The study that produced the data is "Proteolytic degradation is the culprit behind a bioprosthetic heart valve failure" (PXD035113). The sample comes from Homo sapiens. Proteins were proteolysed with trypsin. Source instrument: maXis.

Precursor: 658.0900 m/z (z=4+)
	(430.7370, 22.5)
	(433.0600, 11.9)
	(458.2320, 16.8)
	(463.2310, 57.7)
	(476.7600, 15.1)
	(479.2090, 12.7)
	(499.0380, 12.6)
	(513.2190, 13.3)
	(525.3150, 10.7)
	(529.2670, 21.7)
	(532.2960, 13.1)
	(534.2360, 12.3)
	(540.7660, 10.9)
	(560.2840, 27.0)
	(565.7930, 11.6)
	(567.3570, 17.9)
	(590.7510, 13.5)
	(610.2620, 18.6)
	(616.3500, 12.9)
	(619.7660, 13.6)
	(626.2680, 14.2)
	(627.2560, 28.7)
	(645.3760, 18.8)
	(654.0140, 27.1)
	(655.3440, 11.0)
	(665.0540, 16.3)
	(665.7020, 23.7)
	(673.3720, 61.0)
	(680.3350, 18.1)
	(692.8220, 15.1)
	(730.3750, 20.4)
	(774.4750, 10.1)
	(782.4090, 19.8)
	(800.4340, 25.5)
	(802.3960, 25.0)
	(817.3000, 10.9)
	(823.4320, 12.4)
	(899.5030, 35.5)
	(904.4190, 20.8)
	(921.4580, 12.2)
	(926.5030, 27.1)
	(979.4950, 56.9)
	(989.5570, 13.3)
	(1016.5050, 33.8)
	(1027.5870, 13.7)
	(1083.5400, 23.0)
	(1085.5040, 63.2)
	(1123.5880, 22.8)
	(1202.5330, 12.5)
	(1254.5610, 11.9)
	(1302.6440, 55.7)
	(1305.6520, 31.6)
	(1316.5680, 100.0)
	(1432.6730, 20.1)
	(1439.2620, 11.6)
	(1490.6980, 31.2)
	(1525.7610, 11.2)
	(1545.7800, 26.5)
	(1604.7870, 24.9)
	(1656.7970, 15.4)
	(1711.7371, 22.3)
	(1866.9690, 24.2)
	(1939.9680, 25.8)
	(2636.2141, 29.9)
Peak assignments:
458.2320 y4+
529.2670 y5+ +A
565.7930 y10++
1432.6730 y13+ +MGN
1545.7800 y14+ +L
463.2310 b3+ +[+57.0215]-KYN
560.2840 b4+ +P
673.3720 b5+ +I
1656.7970 y15-NH3+
921.4580 y17-H2O++
1939.9680 y18-NH3+
655.3440 b5-H2O+
645.3760 a5+
Assignment: [+57.0215]-KYNPIPSVQLMGNGFHFLAGEPR (prob. 25%); else K[+57.0215]YNPIPSVQLMGNGFHFLAGEPR (prob. 5%); else something unlisted (prob. 70%)
The site of the modification is ambiguous.
Precursor neutral mass: 2628.331 Da